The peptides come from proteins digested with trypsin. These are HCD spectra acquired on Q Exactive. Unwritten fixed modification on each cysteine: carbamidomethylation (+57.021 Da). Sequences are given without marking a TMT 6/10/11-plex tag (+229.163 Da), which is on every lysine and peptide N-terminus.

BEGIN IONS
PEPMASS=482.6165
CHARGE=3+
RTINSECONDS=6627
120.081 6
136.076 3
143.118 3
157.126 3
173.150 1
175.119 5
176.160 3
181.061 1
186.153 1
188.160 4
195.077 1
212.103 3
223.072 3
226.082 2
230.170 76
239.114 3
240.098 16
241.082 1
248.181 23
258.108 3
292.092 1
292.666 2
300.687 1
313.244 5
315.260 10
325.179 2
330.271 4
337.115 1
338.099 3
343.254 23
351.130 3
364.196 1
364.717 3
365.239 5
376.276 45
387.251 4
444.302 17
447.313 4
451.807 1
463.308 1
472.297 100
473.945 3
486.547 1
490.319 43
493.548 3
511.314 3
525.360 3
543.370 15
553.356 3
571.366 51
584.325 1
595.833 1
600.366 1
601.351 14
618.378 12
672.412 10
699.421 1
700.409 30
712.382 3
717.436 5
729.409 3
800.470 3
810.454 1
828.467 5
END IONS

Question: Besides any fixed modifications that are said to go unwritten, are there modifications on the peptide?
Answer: Negative.

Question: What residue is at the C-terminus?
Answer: Lysine (K)

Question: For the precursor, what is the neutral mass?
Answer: 1444.828 Da = 3 × (m/z − 1.00728).

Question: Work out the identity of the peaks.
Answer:
- y1 +K, 376.276
- y2 +N, 490.319
- y3 +Q, 618.378
- b1 +L, 343.254
- b2 +E, 472.297
- b3 +V, 571.366
- b4 +E, 700.409
- b5 +Q, 828.467
- y3-H2O, 600.366
- y3-NH3, 601.351
- y4-NH3, 729.409
- b3-H2O, 553.356
- b5-H2O, 810.454
- a1, 315.260
- a2, 444.302
- a3, 543.370
- a4, 672.412
- a5, 800.470
- internal-EQ-H2O, 240.098
- internal-EQ, 258.108
- whole tag, 230.170

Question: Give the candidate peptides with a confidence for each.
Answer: LEVEQQNK, secure

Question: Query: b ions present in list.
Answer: b1, b2, b3, b4 and b5.

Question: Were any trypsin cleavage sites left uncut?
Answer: No site was missed.

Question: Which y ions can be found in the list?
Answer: y1, y2 and y3.